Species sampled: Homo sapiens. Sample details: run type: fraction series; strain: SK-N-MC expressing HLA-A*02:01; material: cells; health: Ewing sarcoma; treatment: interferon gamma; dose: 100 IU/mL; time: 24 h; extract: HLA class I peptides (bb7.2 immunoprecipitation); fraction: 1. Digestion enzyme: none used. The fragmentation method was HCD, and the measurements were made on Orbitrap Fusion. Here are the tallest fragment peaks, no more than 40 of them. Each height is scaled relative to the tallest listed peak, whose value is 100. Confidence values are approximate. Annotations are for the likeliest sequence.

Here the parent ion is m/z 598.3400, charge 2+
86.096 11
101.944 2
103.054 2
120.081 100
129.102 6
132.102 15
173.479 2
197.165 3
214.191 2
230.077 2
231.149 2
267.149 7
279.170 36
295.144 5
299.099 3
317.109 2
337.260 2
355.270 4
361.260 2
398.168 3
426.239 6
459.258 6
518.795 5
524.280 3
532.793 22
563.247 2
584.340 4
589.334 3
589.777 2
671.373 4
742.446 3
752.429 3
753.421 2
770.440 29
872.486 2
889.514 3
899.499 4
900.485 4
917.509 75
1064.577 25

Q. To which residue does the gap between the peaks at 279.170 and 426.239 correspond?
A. The spacing of 147.069 matches phenylalanine (F), whose residue mass is 147.068.

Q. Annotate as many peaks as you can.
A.
86.10	imm. L/I
120.08	imm. F
132.10	y1
214.19	a2
230.08	ND internal
267.15	FF-CO internal
279.17	y2
295.14	FF internal
299.10	NDS-H2O internal
317.11	NDS internal
337.26	b3-H2O
355.27	b3
426.24	y3
459.26	b8^2
524.28	b9-NH3^2
532.79	b9^2
584.34	b5
589.33	precursor-H2O^2
671.37	b6
742.45	a7
752.43	b7-H2O
753.42	b7-NH3
770.44	b7
889.51	a8
899.50	b8-H2O
900.49	b8-NH3
917.51	b8
1064.58	b9

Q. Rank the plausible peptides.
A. KLINDSVFFL
Estimated confidence: 99%

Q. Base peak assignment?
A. The peak at m/z 120.081 belongs to imm. F, i.e. the immonium ion of phenylalanine.

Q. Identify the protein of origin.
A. Tubulin-specific chaperone C (TBCC, Q15814), residues 96 to 105.

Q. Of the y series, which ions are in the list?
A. y1, y2 and y3.